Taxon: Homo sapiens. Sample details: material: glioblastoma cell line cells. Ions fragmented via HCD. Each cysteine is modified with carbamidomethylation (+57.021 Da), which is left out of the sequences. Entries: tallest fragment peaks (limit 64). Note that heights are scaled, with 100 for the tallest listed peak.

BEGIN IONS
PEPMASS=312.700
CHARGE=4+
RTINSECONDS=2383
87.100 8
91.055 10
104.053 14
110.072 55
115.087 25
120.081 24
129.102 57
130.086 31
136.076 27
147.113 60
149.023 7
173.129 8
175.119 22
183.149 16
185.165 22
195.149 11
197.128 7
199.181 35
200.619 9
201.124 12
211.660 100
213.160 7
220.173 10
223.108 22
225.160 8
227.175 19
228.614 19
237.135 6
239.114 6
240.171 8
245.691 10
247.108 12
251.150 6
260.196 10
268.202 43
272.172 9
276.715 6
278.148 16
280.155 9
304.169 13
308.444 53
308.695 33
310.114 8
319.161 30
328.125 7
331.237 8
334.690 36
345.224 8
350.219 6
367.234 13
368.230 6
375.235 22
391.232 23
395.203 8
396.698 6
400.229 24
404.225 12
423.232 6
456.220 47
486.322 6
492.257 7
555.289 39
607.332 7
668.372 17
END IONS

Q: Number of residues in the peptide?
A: A total of 11 residues.

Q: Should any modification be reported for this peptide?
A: No, there is none to report.

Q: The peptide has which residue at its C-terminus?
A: Lysine [K].

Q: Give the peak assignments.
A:
* 110.072 = Imm-H
* 129.102 = b2++
* 130.086 = y1-NH3
* 147.113 = y1
* 185.165 = internal LV-CO
* 199.181 = internal IL-CO
* 213.160 = internal LV
* 227.175 = internal IL
* 228.614 = y4++
* 237.135 = internal VH
* 240.171 = b2-NH3
* 278.148 = y5++
* 308.444 = precursor-NH3++++
* 308.695 = precursor-NH3++++ isotope
* 310.114 = internal HGD
* 319.161 = y3
* 334.690 = y6++
* 350.219 = internal LVH
* 391.232 = y7++
* 456.220 = y4
* 555.289 = y5
* 668.372 = y6

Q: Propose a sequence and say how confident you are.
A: KKPILLVHGDK
Probability: 0.90

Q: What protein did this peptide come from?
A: Tyrosyl-DNA phosphodiesterase 1 (TDP1, Q9NUW8), residues 221 to 231.

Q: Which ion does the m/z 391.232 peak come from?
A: You are looking at y7++ at m/z 391.232, which corresponds to the last 7 residues (LLVHGDK), charge 2+.

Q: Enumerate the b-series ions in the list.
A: b2.

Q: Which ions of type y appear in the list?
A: y1, y3, y4, y5, y6 and y7.